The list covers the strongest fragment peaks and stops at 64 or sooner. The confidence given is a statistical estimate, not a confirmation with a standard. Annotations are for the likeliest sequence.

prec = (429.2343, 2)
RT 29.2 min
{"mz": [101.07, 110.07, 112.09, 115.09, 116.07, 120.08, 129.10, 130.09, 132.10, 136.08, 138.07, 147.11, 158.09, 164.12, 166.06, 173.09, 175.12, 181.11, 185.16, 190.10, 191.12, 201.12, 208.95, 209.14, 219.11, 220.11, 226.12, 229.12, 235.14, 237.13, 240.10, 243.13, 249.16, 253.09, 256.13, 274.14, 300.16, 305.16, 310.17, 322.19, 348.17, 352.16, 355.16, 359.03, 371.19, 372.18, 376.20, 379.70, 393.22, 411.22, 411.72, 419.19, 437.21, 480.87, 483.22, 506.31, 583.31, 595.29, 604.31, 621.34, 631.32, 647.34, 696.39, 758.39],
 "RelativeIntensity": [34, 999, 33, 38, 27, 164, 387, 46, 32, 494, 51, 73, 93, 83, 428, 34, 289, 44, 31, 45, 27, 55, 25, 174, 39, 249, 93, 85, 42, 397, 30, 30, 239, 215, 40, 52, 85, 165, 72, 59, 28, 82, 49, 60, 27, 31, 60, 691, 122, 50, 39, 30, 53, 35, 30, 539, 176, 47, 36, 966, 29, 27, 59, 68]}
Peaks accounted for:
- y1 +R, 175.12
- y2 +F, 322.19
- y3 +A, 393.22
- y4 +L, 506.31
- y5 +D, 621.34
- y6 +H, 758.39
- y6^2, 379.70
- b2 +VH, 237.13
- b3 +D, 352.16
- y1-NH3, 158.09
- y2-NH3, 305.16
- y3-NH3, 376.20
- y5-NH3, 604.31
- a2, 209.14
- AF-CO internal, 191.12
- DL-CO internal, 201.12
- AF internal, 219.11
- DL internal, 229.12
- HD internal, 253.09
- DLA internal, 300.16
- HDLA internal, 437.21
- immonium H, 110.07
- immonium R-NH3, 112.09
- immonium F, 120.08
Candidate: VHDLAFR
Confidence in the match: 0.99
Formula: C39H60N12O10
Monoisotopic mass: 856.4555 Da
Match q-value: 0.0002
Source protein: Putative RNA-binding protein Alsin2 (Alsin2, Q9VVI1)
Taxon: Drosophila melanogaster
Stretches of unproven order: none

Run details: Sample origin: Drosophila melanogaster. The digestion used trypsin. Mass spectrometer: Q Exactive. Fragmentation method: HCD.